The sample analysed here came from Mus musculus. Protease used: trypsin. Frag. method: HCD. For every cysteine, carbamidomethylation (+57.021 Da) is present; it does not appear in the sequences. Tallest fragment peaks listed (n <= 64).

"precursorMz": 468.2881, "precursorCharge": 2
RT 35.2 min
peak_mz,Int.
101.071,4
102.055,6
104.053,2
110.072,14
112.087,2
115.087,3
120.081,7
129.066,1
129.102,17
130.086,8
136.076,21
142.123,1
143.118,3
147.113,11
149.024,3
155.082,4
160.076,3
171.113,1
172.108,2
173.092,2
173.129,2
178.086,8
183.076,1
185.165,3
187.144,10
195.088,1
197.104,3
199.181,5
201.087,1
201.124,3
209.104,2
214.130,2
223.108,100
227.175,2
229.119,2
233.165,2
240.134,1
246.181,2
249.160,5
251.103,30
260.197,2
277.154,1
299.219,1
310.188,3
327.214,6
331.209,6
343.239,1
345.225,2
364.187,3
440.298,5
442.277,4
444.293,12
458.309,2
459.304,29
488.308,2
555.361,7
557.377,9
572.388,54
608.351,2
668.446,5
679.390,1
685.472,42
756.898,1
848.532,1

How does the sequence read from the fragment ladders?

With a charge of 2+, the precursor at m/z 468.2881 amounts to 934.562 Da as a neutral molecule.

From a start of water plus a proton (19.018), the y ions read from the C-terminal end:
y1 147.113: +128.095 = K
y2 246.181: +99.068 = V
y4 459.304: +213.123 = a gap, perhaps G + R, or N + V
y5 572.388: +113.084 = L/I
y6 685.472: +113.084 = L/I
y7 848.532: +163.060 = Y
Interval from the last y ion to the full peptide (MH+): 87.04 = S

For the b series, read from the N-terminus and start from a proton (1.007):
b2 251.103: +250.096 = a gap, perhaps S + Y
b3 364.187: +113.084 = L/I

Result: SYLL<213.123>VK, incomplete where a mass is shown. Mass does not tell L from I, so L stands for either.

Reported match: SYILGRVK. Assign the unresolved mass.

213.123 = GR (calculated 213.123)
Whole peptide: calculated 934.560 Da, measured 934.562.

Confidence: 99%
Assignments:
| m/z | ion |
|---|---|
| 112.09 | imm(R-NH3) |
| 129.10 | y1-H2O |
| 130.09 | y1-NH3 |
| 136.08 | imm(Y) |
| 143.12 | internal LG-CO |
| 147.11 | y1 |
| 171.11 | internal LG |
| 199.18 | internal IL-CO |
| 214.13 | internal GR |
| 223.11 | a2 |
| 227.18 | internal IL |
| 246.18 | y2 |
| 249.16 | internal YI-CO |
| 251.10 | b2 |
| 277.15 | internal YI |
| 327.21 | internal LGR |
| 343.24 | y6(2+) |
| 364.19 | b3 |
| 440.30 | internal ILGR |
| 442.28 | y4-NH3 |
| 459.30 | y4 |
| 555.36 | y5-NH3 |
| 572.39 | y5 |
| 668.45 | y6-NH3 |
| 685.47 | y6 |
| 848.53 | y7 |